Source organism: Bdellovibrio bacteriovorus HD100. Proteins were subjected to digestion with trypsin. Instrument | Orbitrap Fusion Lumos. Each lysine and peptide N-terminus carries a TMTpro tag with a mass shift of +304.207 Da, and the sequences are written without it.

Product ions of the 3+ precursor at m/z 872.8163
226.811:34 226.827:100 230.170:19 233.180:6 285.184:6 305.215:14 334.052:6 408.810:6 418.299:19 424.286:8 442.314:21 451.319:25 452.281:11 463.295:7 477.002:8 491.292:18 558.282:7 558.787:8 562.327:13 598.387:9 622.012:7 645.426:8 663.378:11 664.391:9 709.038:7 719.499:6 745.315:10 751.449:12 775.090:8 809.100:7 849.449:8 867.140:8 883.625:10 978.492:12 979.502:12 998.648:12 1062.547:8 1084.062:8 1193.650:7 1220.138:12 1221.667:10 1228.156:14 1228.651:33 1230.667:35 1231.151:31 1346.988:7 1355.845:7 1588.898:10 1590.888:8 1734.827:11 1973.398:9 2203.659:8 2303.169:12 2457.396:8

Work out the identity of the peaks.
451.32 -> y1+ +K; 883.63 -> y2+ +K; 442.31 -> y2++; 998.65 -> y3+ +D; 751.45 -> y7++; 491.29 -> b1+ +W; 562.33 -> b2+ +A; 663.38 -> b3+ +T; 849.45 -> b4+ +W; 978.49 -> b5+ +E; 558.28 -> b6++ +H; 463.30 -> a1+; 867.14 -> parent-NH3+++; 305.22 -> tag ion; 558.79 -> b6++ M+1; 979.50 -> b5+ M+1

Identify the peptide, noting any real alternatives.
WATWEHFNELDKK [near certain]